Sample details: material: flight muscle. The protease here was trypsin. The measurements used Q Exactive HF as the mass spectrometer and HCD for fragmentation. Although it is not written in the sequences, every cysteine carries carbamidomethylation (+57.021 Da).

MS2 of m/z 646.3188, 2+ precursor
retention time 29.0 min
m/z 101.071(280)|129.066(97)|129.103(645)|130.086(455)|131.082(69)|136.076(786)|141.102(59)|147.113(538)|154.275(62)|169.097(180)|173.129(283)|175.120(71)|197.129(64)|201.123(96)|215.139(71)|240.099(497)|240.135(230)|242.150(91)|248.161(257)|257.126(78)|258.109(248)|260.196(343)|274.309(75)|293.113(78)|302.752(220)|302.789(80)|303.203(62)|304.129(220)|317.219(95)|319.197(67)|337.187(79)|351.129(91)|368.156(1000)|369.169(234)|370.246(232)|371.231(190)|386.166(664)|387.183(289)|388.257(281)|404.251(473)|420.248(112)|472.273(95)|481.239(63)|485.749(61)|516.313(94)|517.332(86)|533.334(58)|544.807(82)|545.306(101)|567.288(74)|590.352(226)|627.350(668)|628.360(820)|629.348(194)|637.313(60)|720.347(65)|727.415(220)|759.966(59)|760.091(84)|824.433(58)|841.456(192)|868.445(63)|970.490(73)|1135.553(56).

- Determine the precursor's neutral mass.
  Result 1290.623 Da; calc: (m/z − 1.00728) × 2.

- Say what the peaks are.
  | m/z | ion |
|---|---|
| 129.10 | y1-H2O+ |
| 130.09 | y1-NH3+ |
| 131.08 | a2+ |
| 136.08 | immonium Y |
| 147.11 | y1+ |
| 248.16 | y2+ |
| 304.13 | b3-H2O+ |
| 319.20 | y3+ |
| 420.25 | y4+ |
| 485.75 | y9++ |
| 516.31 | y5-NH3+ |
| 533.33 | y5+ |
| 567.29 | y10++ |
| 590.35 | y6+ |
| 637.31 | parent-H2O++ |
| 727.42 | y7+ |
| 824.43 | y8-NH3+ |
| 841.46 | y8+ |
| 970.49 | y9+ |

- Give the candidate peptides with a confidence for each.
  GTYENHGLTATK 0.99

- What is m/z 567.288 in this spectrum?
  m/z 567.288 is assigned as y10++, that is, the last 10 residues (YENHGLTATK), charge 2+.

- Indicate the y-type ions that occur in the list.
  y1, y2, y3, y4, y5, y6, y7, y8, y9 and y10.